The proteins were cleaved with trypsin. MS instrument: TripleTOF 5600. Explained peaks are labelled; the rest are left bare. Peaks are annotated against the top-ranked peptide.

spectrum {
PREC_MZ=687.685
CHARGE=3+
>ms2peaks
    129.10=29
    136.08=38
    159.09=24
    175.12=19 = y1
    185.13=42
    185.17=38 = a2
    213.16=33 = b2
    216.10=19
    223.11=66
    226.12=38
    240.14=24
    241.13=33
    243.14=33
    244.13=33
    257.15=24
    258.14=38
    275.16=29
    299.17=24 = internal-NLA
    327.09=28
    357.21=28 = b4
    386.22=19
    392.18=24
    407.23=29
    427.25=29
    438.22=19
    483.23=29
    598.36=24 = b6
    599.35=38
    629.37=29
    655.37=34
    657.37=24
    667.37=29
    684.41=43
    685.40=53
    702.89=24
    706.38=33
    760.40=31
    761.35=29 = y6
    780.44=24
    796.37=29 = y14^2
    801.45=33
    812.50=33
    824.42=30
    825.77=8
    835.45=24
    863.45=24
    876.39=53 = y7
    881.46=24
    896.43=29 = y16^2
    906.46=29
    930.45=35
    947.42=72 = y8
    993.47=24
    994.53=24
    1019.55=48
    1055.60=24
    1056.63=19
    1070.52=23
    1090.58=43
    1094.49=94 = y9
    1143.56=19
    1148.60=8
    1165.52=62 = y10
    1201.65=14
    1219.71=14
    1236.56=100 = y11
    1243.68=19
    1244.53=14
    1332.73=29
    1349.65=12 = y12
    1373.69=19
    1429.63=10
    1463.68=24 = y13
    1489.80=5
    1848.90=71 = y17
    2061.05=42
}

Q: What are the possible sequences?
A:
- VLGSLQNLAAFADAFHC[+57.0215]AR (high, 99%)

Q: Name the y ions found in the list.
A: y1, y6, y7, y8, y9, y10, y11, y12, y13, y14, y16 and y17.